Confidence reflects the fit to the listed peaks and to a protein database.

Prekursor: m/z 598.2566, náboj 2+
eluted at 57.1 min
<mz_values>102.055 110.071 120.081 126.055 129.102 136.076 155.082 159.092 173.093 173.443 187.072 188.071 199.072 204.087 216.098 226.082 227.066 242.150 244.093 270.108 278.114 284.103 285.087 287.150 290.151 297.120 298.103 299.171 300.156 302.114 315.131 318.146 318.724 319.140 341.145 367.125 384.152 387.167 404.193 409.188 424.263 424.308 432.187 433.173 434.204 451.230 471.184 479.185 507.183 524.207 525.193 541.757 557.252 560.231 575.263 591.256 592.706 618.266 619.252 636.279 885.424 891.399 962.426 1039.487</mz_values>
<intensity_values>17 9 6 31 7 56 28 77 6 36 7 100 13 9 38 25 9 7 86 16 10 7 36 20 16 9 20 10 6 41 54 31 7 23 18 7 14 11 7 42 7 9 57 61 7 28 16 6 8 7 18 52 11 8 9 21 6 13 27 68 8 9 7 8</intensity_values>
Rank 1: NEASSAPGYNW
Chance of being right: 90%
Next best: n/a
Mods: none | Monoisotopic mass: 1194.4942 Da | Precursor error: +3.7 ppm | Explained intensity: 47% | Organism: Homo sapiens | Residues whose order the peaks leave open: N1-E2, S4-A6, P7-Y9, N10-W11
Fragment ions: 244.093 is b2, 159.092 is Imm-W, 636.279 is y5, 432.187 is PGYN internal, 136.076 is Imm-Y, 315.131 is b3, 302.114 is y2-NH3, 216.098 is a2, 318.146 is PGY internal, 619.252 is y5-NH3, 226.082 is b2-H2O, 319.140 is y2, 298.103 is b3-NH3, 102.055 is Imm-E, 471.184 is b5-H2O, 384.152 is b4-H2O, 297.120 is b3-H2O, 227.066 is b2-NH3, 560.231 is b6

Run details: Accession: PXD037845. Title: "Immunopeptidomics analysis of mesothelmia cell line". The sample was sourced from Homo sapiens. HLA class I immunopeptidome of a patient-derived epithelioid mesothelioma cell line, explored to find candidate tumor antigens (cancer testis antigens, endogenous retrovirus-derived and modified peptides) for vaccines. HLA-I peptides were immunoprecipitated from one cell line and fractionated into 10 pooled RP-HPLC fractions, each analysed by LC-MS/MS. Take into account that no protease digestion was applied to these peptides. Instrument of acquisition: Orbitrap Fusion.